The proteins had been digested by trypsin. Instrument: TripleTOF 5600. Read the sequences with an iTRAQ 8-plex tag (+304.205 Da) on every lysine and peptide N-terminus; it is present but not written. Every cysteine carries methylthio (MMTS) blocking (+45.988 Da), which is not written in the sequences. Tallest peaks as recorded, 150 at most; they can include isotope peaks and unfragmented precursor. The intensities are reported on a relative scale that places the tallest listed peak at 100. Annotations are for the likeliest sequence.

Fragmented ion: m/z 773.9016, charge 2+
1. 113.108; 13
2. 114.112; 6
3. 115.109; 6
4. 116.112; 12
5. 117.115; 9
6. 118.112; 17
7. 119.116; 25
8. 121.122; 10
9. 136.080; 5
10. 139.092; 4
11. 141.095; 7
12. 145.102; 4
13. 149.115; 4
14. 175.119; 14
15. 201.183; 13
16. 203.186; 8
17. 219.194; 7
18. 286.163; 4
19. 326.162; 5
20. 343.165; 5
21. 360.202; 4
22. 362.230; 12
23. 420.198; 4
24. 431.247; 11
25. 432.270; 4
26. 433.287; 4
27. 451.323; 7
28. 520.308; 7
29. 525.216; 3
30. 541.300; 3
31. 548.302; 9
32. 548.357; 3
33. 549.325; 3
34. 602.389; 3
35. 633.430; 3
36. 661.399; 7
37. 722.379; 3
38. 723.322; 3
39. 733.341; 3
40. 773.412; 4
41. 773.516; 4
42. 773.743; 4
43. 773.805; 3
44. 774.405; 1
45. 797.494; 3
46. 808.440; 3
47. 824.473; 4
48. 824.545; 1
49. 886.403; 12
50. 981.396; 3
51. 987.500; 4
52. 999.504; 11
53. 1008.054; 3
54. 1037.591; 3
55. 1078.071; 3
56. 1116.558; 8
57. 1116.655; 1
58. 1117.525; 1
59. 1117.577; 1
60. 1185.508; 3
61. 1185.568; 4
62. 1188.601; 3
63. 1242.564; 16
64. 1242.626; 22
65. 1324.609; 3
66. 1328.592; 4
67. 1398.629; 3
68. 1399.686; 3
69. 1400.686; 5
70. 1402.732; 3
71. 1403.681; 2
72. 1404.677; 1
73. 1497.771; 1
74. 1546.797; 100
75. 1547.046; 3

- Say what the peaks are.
  y1 +R 175.119, y3 +GQ 360.202, y7 886.403, y8 +L 999.504, y9 +W 1185.568, b1 +G 362.230, b3 +WL 661.399, b4 +Y 824.473, b6 +YE 1116.558, parent 1546.797, tag reporter 113.108, tag reporter 114.112, tag reporter 115.109, tag reporter 116.112, tag reporter 117.115, tag reporter 118.112, tag reporter 119.116, tag reporter 121.122

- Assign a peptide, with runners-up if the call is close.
  GWLYYEAGQR - confident, 99%